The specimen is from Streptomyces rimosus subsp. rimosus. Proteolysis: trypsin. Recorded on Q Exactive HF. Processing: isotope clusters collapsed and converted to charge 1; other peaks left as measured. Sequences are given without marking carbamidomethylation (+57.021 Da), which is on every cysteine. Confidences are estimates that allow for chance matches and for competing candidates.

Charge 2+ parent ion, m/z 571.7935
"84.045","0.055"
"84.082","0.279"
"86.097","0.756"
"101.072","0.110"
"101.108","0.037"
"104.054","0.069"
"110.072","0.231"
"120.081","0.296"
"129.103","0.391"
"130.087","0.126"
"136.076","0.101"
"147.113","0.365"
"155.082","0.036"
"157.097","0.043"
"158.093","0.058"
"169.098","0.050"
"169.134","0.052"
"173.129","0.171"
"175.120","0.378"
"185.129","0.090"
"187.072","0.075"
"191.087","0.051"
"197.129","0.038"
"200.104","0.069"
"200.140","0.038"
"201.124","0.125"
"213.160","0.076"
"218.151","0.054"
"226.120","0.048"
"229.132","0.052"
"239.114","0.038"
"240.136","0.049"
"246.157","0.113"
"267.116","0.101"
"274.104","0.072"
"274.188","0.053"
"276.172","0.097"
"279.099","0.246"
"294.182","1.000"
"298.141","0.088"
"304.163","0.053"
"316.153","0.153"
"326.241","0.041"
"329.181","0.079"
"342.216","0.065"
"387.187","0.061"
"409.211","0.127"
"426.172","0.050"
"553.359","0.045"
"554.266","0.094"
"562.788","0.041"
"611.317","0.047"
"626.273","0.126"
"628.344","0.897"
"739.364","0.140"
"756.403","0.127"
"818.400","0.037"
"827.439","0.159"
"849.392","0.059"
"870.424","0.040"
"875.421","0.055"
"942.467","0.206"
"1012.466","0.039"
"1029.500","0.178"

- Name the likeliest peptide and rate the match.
  LSDAQPQVER
Probability: 99%

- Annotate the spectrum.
  - 175.120: y1+
- 304.163: y2+
- 628.344: y5+
- 756.403: y6+
- 827.439: y7+
- 942.467: y8+
- 1029.500: y9+
- 201.124: b2+
- 316.153: b3+
- 387.187: b4+
- 158.093: y1-NH3+
- 611.317: y5-NH3+
- 1012.466: y9-NH3+
- 298.141: b3-H2O+
- 173.129: a2+
- 562.788: precursor-H2O++
- 187.072: int DA
- 200.104: int AQ
- 226.120: int QP
- 274.104: int SDA
- 84.045: Imm-E-H2O
- 86.097: Imm-L/I
- 101.072: Imm-Q

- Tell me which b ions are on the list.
  b2, b3 and b4.

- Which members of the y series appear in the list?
  y1, y2, y5, y6, y7, y8 and y9.

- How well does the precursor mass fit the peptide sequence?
  Calculation gives m/z 571.7937, hence an error of -0.3 ppm.

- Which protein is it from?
  Maleylpyruvate isomerase family mycothiol-dependent enzyme (SRIMR7_34890, A0ABY3ZAZ9), residues 188 to 197.